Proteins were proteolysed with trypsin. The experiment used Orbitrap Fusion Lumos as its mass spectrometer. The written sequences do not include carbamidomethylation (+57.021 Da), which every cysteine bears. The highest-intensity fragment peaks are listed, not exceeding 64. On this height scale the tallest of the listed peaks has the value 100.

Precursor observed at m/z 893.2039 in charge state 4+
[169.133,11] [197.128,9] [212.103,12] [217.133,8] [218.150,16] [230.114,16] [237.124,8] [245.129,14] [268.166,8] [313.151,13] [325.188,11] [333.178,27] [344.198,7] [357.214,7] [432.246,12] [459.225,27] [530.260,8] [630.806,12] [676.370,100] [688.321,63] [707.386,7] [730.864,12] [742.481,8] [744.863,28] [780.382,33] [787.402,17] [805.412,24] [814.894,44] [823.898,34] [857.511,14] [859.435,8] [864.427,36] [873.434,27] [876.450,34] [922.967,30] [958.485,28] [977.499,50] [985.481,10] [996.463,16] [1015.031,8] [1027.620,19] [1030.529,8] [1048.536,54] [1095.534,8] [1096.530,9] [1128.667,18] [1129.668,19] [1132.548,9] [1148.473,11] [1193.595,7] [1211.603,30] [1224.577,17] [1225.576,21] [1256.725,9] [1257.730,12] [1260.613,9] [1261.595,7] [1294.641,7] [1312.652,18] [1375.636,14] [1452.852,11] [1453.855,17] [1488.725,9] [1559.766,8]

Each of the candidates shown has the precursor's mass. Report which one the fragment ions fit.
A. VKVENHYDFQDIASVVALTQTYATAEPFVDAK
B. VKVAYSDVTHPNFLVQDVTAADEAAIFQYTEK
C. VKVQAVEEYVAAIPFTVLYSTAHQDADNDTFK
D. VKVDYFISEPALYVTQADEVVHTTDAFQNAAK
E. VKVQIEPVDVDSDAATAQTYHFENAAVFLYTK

Option: A; peptide: VKVENHYDFQDIASVVALTQTYATAEPFVDAK. Matched b and y ion counts: 26 for A, 0 for B, 0 for C, 3 for D and 0 for E.

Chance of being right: 0.98
Matched peaks:
676.370,y6
688.321,b11^2
1048.536,y10
977.499,y9
814.894,b14-H2O^2
864.427,b15-H2O^2
876.450,y8
823.898,b14^2
780.382,b13^2
922.967,b16^2
1211.603,y11
958.485,b17^2
744.863,b12^2
873.434,b15^2
459.225,int. PFVD
333.178,y3
805.412,y7
1312.652,y12
787.402,y7-H2O
218.150,y2
230.114,int. TQ
245.129,int. PF
1375.636,b11
432.246,y4
212.103,int. TQ-H2O
630.806,b10^2
985.481,b8
1260.613,b10
1132.548,b9
1488.725,b12
1559.766,b13
1030.529,y10-H2O
1015.031,b18^2
530.260,int. PFVDA
217.133,int. PF-CO
357.214,int. KVE
707.386,b6
344.198,int. PFV
1193.595,y11-H2O
1294.641,y12-H2O
Likely co-fragmented peptide: AHITLGCAGDVEPVQTGIDLLEIVR (3+), giving y6 742.481, y7 857.511, b10 996.463, y9 1027.620, b11 1095.534, y10 1128.667, b12 1224.577, y11 1256.725, y13 1452.852